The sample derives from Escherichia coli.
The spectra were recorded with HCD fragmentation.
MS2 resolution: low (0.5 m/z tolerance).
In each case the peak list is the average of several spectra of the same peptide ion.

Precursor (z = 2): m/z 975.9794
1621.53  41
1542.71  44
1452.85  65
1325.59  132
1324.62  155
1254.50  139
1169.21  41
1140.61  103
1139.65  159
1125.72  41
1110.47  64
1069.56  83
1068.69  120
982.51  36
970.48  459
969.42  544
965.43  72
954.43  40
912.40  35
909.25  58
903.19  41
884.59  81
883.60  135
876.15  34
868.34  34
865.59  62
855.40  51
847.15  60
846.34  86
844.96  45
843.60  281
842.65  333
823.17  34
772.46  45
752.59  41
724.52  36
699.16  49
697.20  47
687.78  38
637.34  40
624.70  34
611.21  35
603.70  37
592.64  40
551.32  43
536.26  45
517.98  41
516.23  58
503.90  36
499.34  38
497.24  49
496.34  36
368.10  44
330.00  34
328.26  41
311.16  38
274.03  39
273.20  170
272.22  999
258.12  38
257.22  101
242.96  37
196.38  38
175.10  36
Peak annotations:
272.22 → y2
969.42 → y8
1139.65 → y10
1324.62 → y12
883.60 → b8
1325.59 → y12 M+1
1068.69 → y9
1140.61 → y10 M+1
1069.56 → y9 M+1
884.59 → b8 M+1
965.43 → b9-17
1452.85 → y13
865.59 → b8-18
499.34 → b4
982.51 → b9
175.10 → y1
ID: LEQQQANAVPEEQVDPR
Reliability: firm, 99%
Molecular formula: C81H131N25O31
Calculated mass: 1949.9443 Da
Protein: Ion-translocating oxidoreductase complex subunit C (rsxC, P77611)
Order not fixed by the main ion series: L1-Q4, A6-N7, P10-D15